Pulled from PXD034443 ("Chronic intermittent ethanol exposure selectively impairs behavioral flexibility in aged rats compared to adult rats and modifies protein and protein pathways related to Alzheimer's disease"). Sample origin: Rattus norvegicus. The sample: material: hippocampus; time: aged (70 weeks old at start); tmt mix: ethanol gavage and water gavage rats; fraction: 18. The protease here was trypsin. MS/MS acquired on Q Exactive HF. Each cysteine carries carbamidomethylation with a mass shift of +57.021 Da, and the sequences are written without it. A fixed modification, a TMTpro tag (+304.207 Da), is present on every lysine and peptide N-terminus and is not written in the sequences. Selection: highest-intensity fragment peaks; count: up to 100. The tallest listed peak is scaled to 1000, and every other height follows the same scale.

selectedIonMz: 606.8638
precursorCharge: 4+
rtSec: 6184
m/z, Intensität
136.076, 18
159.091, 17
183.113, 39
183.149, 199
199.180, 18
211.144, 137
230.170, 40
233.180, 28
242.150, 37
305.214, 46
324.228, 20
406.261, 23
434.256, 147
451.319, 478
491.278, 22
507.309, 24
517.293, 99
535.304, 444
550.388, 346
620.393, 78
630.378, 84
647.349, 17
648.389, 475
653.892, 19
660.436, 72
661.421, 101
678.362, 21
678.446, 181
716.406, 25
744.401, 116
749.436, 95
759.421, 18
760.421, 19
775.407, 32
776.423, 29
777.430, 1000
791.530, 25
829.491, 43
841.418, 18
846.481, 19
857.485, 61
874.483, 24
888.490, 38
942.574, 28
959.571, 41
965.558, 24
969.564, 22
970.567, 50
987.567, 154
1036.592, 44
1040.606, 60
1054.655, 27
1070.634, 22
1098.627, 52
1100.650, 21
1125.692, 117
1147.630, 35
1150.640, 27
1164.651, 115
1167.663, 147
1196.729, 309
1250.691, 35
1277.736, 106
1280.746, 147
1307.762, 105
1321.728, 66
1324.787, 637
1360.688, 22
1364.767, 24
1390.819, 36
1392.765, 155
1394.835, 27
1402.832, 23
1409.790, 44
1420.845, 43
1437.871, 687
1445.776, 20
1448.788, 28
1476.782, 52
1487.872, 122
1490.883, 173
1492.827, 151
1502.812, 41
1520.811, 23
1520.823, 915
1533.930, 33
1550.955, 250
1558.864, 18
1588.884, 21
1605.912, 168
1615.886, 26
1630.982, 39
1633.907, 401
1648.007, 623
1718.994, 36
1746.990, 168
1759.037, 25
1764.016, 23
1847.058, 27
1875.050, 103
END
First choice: unknown
Observed mass: 2423.426 Da